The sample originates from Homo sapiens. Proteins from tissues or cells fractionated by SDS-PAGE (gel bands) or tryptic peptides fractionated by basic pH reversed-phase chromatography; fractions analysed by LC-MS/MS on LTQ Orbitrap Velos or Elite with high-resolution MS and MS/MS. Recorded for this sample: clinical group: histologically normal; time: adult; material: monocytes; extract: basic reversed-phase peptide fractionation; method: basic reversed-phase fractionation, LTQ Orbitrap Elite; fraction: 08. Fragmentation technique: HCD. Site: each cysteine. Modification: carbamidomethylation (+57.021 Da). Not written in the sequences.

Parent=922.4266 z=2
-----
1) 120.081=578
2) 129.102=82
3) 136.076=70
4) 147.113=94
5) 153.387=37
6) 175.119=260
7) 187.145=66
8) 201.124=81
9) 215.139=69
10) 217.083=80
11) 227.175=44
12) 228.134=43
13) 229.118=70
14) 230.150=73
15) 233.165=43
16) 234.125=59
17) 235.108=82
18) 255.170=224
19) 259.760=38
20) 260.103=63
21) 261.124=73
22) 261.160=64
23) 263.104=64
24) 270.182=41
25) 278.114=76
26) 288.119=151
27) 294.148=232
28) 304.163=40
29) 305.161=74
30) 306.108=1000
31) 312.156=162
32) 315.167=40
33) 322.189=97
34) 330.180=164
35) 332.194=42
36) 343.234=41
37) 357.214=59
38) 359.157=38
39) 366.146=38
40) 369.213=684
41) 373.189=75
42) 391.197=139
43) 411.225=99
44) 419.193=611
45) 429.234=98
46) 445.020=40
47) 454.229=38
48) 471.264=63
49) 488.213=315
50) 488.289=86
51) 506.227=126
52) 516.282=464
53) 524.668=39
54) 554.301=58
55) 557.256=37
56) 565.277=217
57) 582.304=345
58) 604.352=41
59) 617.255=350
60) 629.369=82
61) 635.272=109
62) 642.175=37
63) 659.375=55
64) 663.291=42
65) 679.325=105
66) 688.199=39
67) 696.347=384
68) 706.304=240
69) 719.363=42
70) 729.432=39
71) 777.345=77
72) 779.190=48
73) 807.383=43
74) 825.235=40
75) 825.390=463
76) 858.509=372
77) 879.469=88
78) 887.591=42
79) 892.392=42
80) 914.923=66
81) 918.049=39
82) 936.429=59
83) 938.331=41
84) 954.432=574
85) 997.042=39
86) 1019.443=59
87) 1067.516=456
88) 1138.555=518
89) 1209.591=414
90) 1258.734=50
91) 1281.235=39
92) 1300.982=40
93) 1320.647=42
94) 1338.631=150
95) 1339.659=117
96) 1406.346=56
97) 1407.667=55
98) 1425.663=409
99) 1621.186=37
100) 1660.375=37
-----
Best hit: [Carbamyl]-DFLSEAALEENPYFR
Confidence: 99%
Mods: carbamylation on the N-terminus | Theoretical neutral mass: 1842.8424 Da | Mass error: -2.1 ppm | Backbone bonds with an ion: 12 of 14 | Organism: Homo sapiens | Precursor neutral mass: 1842.839 Da | Order not fixed by the main ion series: D1-F2, P12-Y13
Peak assignments: 120.081 Imm-F, 136.076 Imm-Y, 175.119 y1, 201.124 LS internal, 217.083 SE internal, 233.165 FL-28 internal, 261.124 PY internal, 261.160 FL internal, 278.114 a2, 288.119 SEA internal, 305.161 y2-17, 306.108 b2, 322.189 y2, 359.157 SEAA internal, 391.197 a3, 419.193 b3, 488.213 b4-18, 506.227 b4, 565.277 y4-17, 582.304 y4, 617.255 b5-18, 635.272 b5, 679.325 y5-17, 696.347 y5, 706.304 b6, 777.345 b7, 807.383 y6-18, 825.390 y6, 936.429 y7-18, 954.432 y7, 1067.516 y8, 1138.555 y9, 1209.591 y10, 1338.631 y11, 1407.667 y12-18, 1425.663 y12